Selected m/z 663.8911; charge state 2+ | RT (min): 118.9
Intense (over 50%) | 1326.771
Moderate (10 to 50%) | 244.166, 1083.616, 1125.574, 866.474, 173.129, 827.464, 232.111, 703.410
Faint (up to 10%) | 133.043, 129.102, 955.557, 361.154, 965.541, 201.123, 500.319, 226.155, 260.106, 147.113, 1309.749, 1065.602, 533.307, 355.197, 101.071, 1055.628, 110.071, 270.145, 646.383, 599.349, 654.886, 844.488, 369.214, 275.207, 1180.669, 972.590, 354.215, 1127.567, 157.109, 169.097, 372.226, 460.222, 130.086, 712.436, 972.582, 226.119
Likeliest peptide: RIISEIDKQPK
Assignment confidence: 99%
Mods: none | Calculated mass: 1325.7667 Da | Mass error: +0.7 ppm | Bonds covered: 6 of 10 | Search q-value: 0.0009 | Species: Helicobacter pylori | Measured neutral mass: 1325.768 Da
Assignments: {"147.113": "y1", "244.166": "y2", "372.226": "y3", "500.319": "y4", "599.349": "b5", "712.436": "b6", "827.464": "b7", "955.557": "b8", "1083.616": "b9", "1180.669": "b10", "129.102": "y1-H2O", "130.086": "y1-NH3", "226.155": "y2-H2O", "354.215": "y3-H2O", "355.197": "y3-NH3", "1065.602": "b9-H2O", "533.307": "b9-H2O(2+)", "1055.628": "a9", "654.886": "precursor-H2O(2+)", "1326.771": "precursor", "101.071": "Imm-Q"}

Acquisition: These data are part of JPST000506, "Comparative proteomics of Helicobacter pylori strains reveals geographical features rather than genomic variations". Conditions of this sample: organism: Helicobacter pylori. Digestion enzyme: trypsin.